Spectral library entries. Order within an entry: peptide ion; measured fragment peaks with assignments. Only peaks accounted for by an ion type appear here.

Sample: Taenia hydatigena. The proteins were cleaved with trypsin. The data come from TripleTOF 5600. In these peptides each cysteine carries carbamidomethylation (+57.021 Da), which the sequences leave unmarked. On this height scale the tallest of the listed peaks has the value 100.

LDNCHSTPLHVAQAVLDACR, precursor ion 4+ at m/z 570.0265
110.073: 22 = immonium H
201.124: 13 = a2
229.115: 15 = b2
318.125: 11 = y2-NH3
406.188: 72 = y3
521.217: 72 = y4
634.295: 100 = y5
673.324: 21 = b12++
733.377: 9 = y6
828.333: 18 = b7
1020.452: 9 = b9-H2O
1175.527: 22 = b10
1274.587: 18 = b11
1473.691: 39 = b13
1544.728: 75 = b14
1643.805: 12 = b15
Assignment confidence: secure

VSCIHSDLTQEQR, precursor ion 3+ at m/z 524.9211
187.107: 13 = b2
303.179: 18 = y2
432.225: 22 = y3
498.213: 14 = internal SCIH
507.236: 8 = b9++
560.281: 34 = y4
661.323: 21 = y5
684.823: 9 = y11-H2O++
774.403: 15 = y6
799.331: 9 = b7
889.446: 15 = y7
912.414: 14 = b8
976.454: 36 = y8
1113.536: 43 = y9
1209.592: 9 = y10-NH3
1369.616: 9 = y11-NH3
1386.631: 30 = y11
1456.650: 19 = y12-NH3
1473.672: 100 = y12
1572.738: 86 = p
Assignment confidence: probable

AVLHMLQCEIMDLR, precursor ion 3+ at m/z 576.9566
143.118: 10 = a2
171.115: 9 = b2
175.118: 10 = y1
288.201: 100 = y2
290.080: 15 = internal CE
403.228: 18 = y3
421.259: 15 = b4
468.726: 9 = y7++
534.271: 79 = y4
552.292: 25 = b5
647.356: 58 = y5
665.373: 35 = b6
758.391: 11 = y6-H2O
776.410: 24 = y6
793.440: 28 = b7
936.415: 42 = y7
936.440: 12 = b8-NH3
953.482: 14 = b8
1082.514: 17 = b9
1195.610: 10 = b10
Assignment confidence: secure

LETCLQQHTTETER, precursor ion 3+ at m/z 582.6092
110.074: 6 = immonium H
215.141: 30 = a2
243.134: 28 = b2
262.085: 9 = internal TC
405.206: 10 = y3
635.297: 9 = y5
736.349: 25 = y6
807.860: 6 = y13-H2O++
855.403: 9 = b7-H2O
873.406: 29 = b7
984.431: 5 = y8-NH3
1001.464: 18 = y8
1111.505: 14 = b9
1112.479: 5 = y9-NH3
1129.521: 6 = y9
1242.611: 6 = y10
1402.636: 16 = y11
1485.669: 8 = y12-H2O
1503.677: 100 = y12
1632.719: 17 = y13
1745.807: 54 = p
Assignment confidence: secure